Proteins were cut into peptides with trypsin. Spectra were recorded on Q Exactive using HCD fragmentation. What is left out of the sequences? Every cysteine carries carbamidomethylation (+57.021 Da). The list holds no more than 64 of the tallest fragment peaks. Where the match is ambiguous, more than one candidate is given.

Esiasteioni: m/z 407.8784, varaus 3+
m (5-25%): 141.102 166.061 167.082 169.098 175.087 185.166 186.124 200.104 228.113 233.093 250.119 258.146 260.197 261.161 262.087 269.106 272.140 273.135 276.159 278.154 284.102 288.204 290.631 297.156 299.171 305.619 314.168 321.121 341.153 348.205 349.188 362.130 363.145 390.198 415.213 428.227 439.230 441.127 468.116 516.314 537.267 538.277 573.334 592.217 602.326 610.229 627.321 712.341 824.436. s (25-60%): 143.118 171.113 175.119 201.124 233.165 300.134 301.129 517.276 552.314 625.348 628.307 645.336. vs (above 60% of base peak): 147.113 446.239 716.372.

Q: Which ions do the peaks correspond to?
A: 147.11 (y1); 273.14 (a2); 278.15 (y2); 290.63 (b5-17^2+); 301.13 (b2); 415.21 (y3); 625.35 (y5); 824.44 (y7)

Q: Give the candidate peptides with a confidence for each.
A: YHPAQPLHMK (secure)